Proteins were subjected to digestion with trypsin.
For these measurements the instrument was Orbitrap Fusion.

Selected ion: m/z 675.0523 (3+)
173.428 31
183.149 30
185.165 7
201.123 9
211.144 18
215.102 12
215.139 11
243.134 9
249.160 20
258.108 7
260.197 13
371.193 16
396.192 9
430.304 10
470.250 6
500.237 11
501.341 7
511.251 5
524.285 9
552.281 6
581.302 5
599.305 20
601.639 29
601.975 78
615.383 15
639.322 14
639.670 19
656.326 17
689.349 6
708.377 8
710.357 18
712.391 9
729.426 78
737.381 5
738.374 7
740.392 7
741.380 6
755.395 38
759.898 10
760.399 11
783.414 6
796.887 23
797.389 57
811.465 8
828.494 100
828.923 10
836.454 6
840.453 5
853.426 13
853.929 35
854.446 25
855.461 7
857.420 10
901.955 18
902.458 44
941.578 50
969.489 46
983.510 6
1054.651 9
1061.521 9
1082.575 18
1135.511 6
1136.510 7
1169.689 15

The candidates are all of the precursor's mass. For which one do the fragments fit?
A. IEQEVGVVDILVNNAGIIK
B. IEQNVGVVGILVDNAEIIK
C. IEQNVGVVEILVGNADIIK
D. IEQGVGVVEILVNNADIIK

Which one? A, IEQEVGVVDILVNNAGIIK. In terms of matched b and y ions, the counts are 16 for A, 4 for B, 4 for C and 3 for D.

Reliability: 0.99
Labelled peaks:
260.20  y2 +IK
430.30  y4 +GI
501.34  y5 +A
615.38  y6 +N
729.43  y7 +N
828.49  y8 +V
941.58  y9 +L
1169.69  y11 +DI
243.13  b2 +IE
371.19  b3 +Q
500.24  b4 +E
599.31  b5 +V
656.33  b6 +G
755.40  b7 +V
969.49  b9 +VD
1082.58  b10 +I
811.47  y8-NH3
737.38  b7-H2O
738.37  b7-NH3
836.45  b8-H2O
215.14  a2
215.10  internal VD
258.11  internal EQ